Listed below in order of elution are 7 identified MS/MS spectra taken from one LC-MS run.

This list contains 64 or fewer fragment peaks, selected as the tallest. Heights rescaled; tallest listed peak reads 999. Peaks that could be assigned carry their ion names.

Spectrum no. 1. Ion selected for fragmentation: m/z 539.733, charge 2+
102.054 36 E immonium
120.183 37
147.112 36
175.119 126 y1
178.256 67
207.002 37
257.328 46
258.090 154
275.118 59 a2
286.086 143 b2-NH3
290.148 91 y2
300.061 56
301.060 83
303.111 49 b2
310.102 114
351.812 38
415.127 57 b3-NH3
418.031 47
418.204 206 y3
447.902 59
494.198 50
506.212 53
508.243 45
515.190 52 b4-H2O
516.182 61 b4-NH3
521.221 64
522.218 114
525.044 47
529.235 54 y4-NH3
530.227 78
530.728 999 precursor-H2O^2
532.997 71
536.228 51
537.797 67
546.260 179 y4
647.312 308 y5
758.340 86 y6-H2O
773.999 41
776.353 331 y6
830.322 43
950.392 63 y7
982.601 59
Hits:
1. QC[+71.0371]ETQQDR, 90%

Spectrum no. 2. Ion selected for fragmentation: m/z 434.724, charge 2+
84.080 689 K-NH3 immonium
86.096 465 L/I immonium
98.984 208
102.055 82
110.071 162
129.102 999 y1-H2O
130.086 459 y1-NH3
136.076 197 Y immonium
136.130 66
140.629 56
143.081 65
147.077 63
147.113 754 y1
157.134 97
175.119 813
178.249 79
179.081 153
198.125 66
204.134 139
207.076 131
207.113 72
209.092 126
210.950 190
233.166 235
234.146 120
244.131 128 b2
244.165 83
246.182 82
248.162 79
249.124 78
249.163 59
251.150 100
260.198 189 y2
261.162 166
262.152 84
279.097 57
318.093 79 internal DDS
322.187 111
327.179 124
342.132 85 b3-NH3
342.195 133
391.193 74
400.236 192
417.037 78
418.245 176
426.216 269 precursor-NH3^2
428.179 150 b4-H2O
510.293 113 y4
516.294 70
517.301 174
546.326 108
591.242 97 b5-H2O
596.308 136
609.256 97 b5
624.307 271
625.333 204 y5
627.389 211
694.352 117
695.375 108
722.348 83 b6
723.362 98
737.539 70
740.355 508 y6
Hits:
1. KDDSYLK, 98%
Modifications: none
Chemical formula: C38H61N9O14
Theoretical neutral mass: 867.4338 Da
Explained intensity: 48%
Bond coverage: 5 of 6

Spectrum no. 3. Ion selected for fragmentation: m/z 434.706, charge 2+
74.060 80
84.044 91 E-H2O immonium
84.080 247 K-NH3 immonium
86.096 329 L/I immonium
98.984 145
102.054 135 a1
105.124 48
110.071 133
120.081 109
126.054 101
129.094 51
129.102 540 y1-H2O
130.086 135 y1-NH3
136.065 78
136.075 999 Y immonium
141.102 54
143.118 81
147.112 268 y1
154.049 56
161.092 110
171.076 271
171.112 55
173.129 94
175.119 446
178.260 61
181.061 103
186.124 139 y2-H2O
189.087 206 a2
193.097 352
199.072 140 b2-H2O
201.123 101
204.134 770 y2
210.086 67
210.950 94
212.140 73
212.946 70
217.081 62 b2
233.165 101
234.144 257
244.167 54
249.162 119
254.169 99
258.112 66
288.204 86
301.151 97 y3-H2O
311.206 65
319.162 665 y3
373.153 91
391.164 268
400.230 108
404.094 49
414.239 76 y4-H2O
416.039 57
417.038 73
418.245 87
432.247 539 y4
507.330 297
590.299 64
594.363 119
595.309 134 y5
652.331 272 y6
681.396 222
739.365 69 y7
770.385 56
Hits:
1. ESGYIDGK, 99%
Modifications: none
Chemical formula: C37H57N9O15
Theoretical neutral mass: 867.3974 Da
Explained intensity: 53%
Bond coverage: 7 of 7

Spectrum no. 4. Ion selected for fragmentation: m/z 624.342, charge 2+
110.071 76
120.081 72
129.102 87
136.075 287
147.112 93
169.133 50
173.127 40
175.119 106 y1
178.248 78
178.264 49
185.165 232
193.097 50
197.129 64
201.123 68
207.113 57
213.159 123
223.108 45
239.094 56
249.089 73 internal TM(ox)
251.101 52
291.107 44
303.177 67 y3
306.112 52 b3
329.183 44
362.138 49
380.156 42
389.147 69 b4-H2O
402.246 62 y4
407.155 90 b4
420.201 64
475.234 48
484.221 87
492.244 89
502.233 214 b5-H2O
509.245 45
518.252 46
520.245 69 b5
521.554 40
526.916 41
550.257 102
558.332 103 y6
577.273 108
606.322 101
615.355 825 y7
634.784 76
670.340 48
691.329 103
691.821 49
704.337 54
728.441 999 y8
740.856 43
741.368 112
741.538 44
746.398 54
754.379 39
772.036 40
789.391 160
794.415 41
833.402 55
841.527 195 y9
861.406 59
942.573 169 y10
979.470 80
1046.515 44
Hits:
1. GTM(ox)TLIGGVVAGR, 99%
Modifications: oxidation on M3
Chemical formula: C52H94N16O17S
Theoretical neutral mass: 1246.6704 Da
Explained intensity: 46%
Bond coverage: 8 of 12

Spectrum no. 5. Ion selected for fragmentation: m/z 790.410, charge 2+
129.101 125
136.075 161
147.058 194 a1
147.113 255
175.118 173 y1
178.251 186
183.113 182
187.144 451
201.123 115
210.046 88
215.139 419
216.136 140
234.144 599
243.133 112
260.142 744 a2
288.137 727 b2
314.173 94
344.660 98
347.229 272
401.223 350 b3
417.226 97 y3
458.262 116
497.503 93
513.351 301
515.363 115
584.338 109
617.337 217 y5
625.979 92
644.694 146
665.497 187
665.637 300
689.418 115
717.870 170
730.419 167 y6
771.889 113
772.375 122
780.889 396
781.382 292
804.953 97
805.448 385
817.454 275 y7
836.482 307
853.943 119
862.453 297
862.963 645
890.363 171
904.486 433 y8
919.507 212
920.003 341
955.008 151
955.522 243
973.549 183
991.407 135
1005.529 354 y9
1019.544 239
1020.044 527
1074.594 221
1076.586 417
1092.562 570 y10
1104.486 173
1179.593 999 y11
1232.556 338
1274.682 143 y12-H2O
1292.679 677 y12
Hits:
1. C[+71.0371]LLSSTSSLSINQR, 90%

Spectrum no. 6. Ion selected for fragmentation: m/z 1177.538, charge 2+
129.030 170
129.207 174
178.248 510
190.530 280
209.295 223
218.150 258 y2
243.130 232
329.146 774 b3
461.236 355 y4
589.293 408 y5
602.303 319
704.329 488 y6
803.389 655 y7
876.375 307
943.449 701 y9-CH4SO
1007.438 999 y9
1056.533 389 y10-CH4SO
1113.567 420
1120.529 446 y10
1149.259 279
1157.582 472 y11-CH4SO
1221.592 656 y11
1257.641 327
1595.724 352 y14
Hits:
1. VNDMGLETC[+71.0371]VTLGM[+15.9949]VDQDQAK, 90%

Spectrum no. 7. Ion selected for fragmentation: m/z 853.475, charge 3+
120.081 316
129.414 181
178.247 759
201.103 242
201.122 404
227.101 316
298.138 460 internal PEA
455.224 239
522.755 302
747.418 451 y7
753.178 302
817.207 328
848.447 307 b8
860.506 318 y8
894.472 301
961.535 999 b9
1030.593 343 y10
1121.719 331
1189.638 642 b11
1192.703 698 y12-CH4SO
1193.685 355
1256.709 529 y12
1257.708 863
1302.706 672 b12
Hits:
1. KGDTVAIYLPMIPEAVIAM(ox)LAVAR, 90%
Modifications: oxidation on M19
Chemical formula: C116H196N28O32S2
Theoretical neutral mass: 2557.4012 Da
Explained intensity: 51%
Bond coverage: 7 of 23

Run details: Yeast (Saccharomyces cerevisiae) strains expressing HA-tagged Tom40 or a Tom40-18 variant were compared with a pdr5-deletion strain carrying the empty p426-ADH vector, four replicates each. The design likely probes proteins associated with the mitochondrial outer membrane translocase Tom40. The sample: organism: Saccharomyces cerevisiae. Digested with trypsin. Fragmentation type: HCD.